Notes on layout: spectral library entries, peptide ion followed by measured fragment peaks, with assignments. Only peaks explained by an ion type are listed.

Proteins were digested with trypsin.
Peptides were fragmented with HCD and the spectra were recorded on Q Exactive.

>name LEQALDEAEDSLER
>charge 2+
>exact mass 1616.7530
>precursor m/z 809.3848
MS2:
- 157.134 | 3 = internal AL-CO
- 172.108 | 12 = internal QA-CO
- 175.119 | 34 = y1+
- 183.077 | 4 = internal EA-H2O
- 183.113 | 4 = internal SL-H2O
- 185.129 | 5 = internal AL
- 200.103 | 19 = internal QA
- 201.087 | 3 = internal EA
- 201.124 | 3 = internal SL
- 215.139 | 34 = a2+
- 229.119 | 7 = internal LD
- 240.098 | 17 = internal EQ-H2O
- 243.134 | 33 = b2+
- 245.077 | 9 = internal DE
- 258.109 | 11 = internal EQ
- 287.135 | 4 = y2-NH3+
- 304.162 | 7 = y2+
- 311.135 | 17 = internal EQA-H2O
- 313.187 | 9 = internal QAL
- 316.115 | 5 = internal DEA
- 329.146 | 13 = internal EQA
- 353.182 | 3 = b3-H2O+
- 358.161 | 3 = internal LDE
- 371.193 | 37 = b3+
- 414.235 | 5 = a4+
- 424.219 | 5 = b4-H2O+
- 442.229 | 18 = b4+
- 504.278 | 61 = y4+
- 619.305 | 24 = y5+
- 679.315 | 18 = y12-H2O++
- 730.338 | 3 = y6-H2O+
- 748.348 | 29 = y6+
- 819.385 | 56 = y7+
- 930.417 | 15 = y8-H2O+
- 948.427 | 56 = y8+
- 1045.443 | 6 = y9-H2O+
- 1046.431 | 4 = y9-NH3+
- 1063.455 | 100 = y9+
- 1158.532 | 4 = y10-H2O+
- 1176.539 | 62 = y10+
- 1247.576 | 55 = y11+
- 1357.630 | 5 = y12-H2O+
- 1358.612 | 15 = y12-NH3+
- 1375.633 | 8 = y12+
//
P(correct): 0.99

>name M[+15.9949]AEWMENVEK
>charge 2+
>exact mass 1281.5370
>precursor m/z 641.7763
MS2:
- 102.055 | 43 = imm(E)
- 104.053 | 49 = imm(M)
- 129.103 | 100 = y1-H2O+
- 130.086 | 36 = y1-NH3+
- 147.113 | 71 = y1+
- 155.082 | 30 = b2-CH4SO+
- 159.092 | 41 = imm(W)
- 191.085 | 89 = a2+
- 219.080 | 82 = b2+
- 258.145 | 41 = y2-H2O+
- 276.156 | 19 = y2+
- 284.124 | 30 = b3-CH4SO+
- 343.161 | 12 = internal ENV
- 348.123 | 54 = b3+
- 375.132 | 11 = internal MEN
- 375.225 | 19 = y3+
- 489.268 | 23 = y4+
- 618.311 | 30 = y5+
- 749.351 | 31 = y6+
- 935.431 | 29 = y7+
//
P(correct): 0.99

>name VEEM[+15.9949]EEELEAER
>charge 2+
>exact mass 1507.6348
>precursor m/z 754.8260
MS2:
- 104.053 | 7 = imm(M)
- 158.093 | 8 = y1-NH3+
- 175.119 | 56 = y1+
- 201.087 | 7 = internal EA
- 201.124 | 92 = a2+
- 229.119 | 79 = b2+
- 231.098 | 8 = internal EE-CO
- 241.082 | 18 = internal EE-H2O
- 243.134 | 7 = internal EL
- 259.075 | 44 = internal EM[+15.9949]-H2O
- 259.093 | 32 = internal EE
- 277.086 | 32 = internal EM[+15.9949]
- 287.135 | 8 = y2-NH3+
- 304.163 | 17 = y2+
- 358.160 | 27 = b3+
- 375.199 | 68 = y3+
- 388.117 | 47 = internal EEM[+15.9949]-H2O
- 406.128 | 16 = internal EEM[+15.9949]
- 486.231 | 8 = y4-H2O+
- 504.242 | 63 = y4+
- 617.326 | 79 = y5+
- 728.360 | 12 = y6-H2O+
- 746.369 | 87 = y6+
- 857.402 | 19 = y7-H2O+
- 875.411 | 86 = y7+
- 986.443 | 35 = y8-H2O+
- 1004.454 | 100 = y8+
- 1087.492 | 49 = y9-CH4SO+
- 1151.490 | 18 = y9+
- 1216.534 | 53 = y10-CH4SO+
- 1280.537 | 11 = y10+
- 1345.576 | 9 = y11-CH4SO+
//
P(correct): 0.99